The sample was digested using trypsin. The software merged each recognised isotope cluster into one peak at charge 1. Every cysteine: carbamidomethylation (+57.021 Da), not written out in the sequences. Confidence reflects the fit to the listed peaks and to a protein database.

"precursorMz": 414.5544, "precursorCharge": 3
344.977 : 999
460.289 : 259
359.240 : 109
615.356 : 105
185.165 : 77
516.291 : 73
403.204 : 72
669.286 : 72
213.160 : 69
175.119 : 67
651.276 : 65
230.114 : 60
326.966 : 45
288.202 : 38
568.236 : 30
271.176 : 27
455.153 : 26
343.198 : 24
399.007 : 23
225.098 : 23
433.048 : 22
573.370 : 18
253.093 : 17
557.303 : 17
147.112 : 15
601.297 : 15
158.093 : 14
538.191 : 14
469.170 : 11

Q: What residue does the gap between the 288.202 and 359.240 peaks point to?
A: Here the gap is 71.038, a match for alanine (A) with its residue mass of 71.037.

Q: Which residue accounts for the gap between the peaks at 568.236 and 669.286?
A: Spacing 101.050 -> threonine (T), residue mass 101.048.

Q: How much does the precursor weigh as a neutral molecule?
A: First m/z − 1.00728, then × 3: 1240.641 Da.

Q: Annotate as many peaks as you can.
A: 175.119 = y1, 288.202 = y2, 359.240 = y3, 460.289 = y4, 573.370 = y5, 568.236 = b5, 669.286 = b6, 158.093 = y1-NH3, 271.176 = y2-NH3, 651.276 = b6-H2O, 455.153 = int SHDD, 469.170 = int HDDT

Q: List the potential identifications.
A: LSHDDTLTAIR (prob. 99%)

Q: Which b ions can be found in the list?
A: b5 and b6.